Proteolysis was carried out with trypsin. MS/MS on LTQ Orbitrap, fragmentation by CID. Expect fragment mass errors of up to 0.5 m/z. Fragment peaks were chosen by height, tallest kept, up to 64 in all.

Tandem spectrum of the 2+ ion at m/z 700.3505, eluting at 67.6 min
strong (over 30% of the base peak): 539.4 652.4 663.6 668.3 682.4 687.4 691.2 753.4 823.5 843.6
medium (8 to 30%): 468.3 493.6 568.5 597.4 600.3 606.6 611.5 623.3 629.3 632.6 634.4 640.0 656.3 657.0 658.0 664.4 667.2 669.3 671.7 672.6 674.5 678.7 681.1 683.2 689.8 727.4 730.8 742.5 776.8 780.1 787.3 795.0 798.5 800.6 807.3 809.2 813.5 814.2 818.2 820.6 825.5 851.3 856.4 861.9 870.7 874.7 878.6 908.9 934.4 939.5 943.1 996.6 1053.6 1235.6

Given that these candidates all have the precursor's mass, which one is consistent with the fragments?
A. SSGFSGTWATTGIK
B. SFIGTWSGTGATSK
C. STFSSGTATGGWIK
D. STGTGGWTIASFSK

It is D, STGTGGWTIASFSK. A count of matched b and y ions gives 3 for A, 1 for B, 3 for C and 10 for D.

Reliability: secure
Explained peaks:
* 468.3 = y4
* 539.4 = y5
* 629.3 = b7-H2O
* 634.4 = y6-H2O
* 652.4 = y6
* 657.0 = y13(2+)
* 691.2 = precursor-H2O(2+)
* 753.4 = y7
* 843.6 = b9-H2O
* 939.5 = y8
* 996.6 = y9
* 1053.6 = y10
* 1235.6 = b13-H2O